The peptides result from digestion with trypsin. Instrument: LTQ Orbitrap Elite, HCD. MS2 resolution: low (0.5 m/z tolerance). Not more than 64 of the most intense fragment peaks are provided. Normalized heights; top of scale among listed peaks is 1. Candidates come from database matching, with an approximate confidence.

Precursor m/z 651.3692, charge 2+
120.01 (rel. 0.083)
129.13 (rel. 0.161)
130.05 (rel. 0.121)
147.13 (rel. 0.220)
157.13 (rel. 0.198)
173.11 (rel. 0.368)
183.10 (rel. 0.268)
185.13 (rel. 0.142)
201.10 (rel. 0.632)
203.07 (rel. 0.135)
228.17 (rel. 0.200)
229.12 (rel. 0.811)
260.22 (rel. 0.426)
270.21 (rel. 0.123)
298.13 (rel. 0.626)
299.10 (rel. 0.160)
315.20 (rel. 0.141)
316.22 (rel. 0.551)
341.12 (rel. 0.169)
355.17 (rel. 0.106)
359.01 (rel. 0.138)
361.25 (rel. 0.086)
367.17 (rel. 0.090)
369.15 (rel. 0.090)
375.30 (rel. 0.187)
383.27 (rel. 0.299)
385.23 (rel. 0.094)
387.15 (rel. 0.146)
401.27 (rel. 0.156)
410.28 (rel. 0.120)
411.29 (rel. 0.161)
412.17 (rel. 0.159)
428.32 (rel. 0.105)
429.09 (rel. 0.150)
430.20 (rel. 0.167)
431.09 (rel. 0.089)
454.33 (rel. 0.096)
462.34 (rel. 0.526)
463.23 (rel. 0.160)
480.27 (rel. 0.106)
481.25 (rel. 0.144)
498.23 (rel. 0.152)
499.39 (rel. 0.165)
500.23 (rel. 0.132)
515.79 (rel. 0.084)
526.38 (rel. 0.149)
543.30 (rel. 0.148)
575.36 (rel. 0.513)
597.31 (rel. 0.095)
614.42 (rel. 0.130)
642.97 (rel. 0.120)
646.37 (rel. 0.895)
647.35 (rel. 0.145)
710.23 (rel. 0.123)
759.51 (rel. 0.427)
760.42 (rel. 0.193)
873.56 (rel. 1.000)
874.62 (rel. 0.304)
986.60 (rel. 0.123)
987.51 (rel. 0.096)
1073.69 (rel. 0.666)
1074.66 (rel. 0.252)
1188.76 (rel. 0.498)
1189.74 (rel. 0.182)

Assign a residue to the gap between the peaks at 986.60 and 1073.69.
The observed gap, 87.09, agrees with the residue mass of serine (S), 87.03.

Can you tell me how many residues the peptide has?
Peptide length = 12 residues.

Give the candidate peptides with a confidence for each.
1. IDSLNLAISDLK, 0.99

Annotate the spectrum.
129.13 (y1-18) | 147.13 (y1) | 201.10 (a2) | 229.12 (b2) | 260.22 (y2) | 298.13 (b3-18) | 316.22 (b3) | 375.30 (y3) | 401.27 (a4) | 411.29 (b4-18) | 462.34 (y4) | 463.23 (y4 isotope) | 526.38 (b5-17) | 543.30 (b5) | 575.36 (y5) | 646.37 (y6) | 647.35 (y6 isotope) | 759.51 (y7) | 760.42 (y7 isotope) | 873.56 (y8) | 874.62 (y8 isotope) | 986.60 (y9) | 987.51 (y9 isotope) | 1073.69 (y10) | 1074.66 (y10 isotope) | 1188.76 (y11) | 1189.74 (y11 isotope)

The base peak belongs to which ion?
m/z 873.56 is due to y8, that is, the last 8 residues (NLAISDLK), charge 1+.

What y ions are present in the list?
y1, y2, y3, y4, y5, y6, y7, y8, y9, y10 and y11.